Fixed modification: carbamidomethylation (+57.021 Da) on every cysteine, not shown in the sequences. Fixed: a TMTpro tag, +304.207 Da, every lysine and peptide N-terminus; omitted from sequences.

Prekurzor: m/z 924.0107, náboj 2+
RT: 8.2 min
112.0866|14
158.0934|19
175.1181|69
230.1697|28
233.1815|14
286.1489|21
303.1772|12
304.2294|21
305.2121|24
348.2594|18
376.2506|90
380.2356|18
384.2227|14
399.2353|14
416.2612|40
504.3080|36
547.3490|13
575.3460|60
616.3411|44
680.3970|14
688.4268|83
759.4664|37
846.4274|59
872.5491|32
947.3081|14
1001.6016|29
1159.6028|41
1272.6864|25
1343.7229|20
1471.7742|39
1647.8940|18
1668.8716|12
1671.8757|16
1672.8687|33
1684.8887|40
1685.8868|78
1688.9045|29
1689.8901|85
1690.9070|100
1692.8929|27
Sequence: AQALAIETEAELQR (secure, 99%)
Mods: only the fixed ones; Chemical formula: C73[13C]7H136N20[15N]2O27; Monoisotopic mass: 1846.0121 Da; Intensity explained: 61%; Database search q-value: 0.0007; Source protein: Major vault protein (MVP, Q14764); Protein positions: 748-761; Taxon: Homo sapiens
What each peak is: immonium R-NH3 at 112.0866 | y1-NH3 at 158.0934 | y1 at 175.1181 | y2-NH3 at 286.1489 | y2 at 303.1772 | cleaved tag at 305.2121 | a1 at 348.2594 | b1 at 376.2506 | internal QALA at 384.2227 | y3-NH3 at 399.2353 | y3 at 416.2612 | b2 at 504.3080 | a3 at 547.3490 | b3 at 575.3460 | y5 at 616.3411 | b4 at 688.4268 | b5 at 759.4664 | y7 at 846.4274 | b6 at 872.5491 | b7 at 1001.6016 | y10 at 1159.6028 | y11 at 1272.6864 | y12 at 1343.7229 | y13 at 1471.7742

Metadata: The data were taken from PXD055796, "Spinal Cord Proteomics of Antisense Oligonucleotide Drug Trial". The sample was prepared from Homo sapiens. Sample conditions: run type: fraction series; material: spinal cord tissue; extract: high-pH reversed-phase peptide fraction; fraction: 54. Protease: trypsin. Fragmentation was carried out by HCD, with Orbitrap Astral as the instrument.